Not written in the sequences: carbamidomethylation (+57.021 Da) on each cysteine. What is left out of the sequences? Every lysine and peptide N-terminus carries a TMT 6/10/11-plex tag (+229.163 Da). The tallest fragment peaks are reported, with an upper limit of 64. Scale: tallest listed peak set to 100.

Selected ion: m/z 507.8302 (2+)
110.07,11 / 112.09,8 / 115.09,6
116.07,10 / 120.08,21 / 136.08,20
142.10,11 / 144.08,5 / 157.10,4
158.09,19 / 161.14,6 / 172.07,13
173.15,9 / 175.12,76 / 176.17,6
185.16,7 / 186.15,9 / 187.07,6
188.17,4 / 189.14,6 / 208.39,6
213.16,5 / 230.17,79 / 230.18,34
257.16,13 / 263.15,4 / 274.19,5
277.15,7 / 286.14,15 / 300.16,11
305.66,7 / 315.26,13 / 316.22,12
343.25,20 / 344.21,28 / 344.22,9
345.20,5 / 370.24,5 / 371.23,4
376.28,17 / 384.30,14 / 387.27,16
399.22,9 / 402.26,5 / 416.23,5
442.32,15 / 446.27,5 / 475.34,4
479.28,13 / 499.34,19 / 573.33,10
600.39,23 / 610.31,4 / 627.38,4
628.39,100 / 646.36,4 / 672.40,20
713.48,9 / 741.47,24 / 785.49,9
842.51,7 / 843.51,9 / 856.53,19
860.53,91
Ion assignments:
  175.12 y1
  274.19 y2
  387.27 y3
  573.33 y5
  672.40 y6
  343.25 b1
  442.32 b2
  499.34 b3
  628.39 b4
  741.47 b5
  158.09 y1-NH3
  257.16 y2-NH3
  370.24 y3-NH3
  315.26 a1
  600.39 a4
  713.48 a5
  286.14 internal-VGE
  300.16 internal-GEI
  399.22 internal-VGEI
  112.09 imm. R-NH3
  230.17 tag ion
Peptide: IVGEIVR, probability 0.85; LVGEIVR, probability 0.10
The sequence fits with Ile and with Leu.
Modifications: only the fixed ones; Chemical formula: C43[13C]4H84N11[15N]O12; Calculated mass: 1013.6436 Da; Error: +2.2 ppm; Explained intensity: 51%; Cleavages seen: 6 of 6; Observed mass: 1013.646 Da; Stretches of unproven order: none

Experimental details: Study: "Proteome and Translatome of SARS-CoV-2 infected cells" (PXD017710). The biological source of the sample is Homo sapiens. Conditions of this sample: run type: fraction series; material: cells; fraction: 4. Cleavage enzyme: trypsin. Fragmentation: HCD; instrument: Q Exactive HF.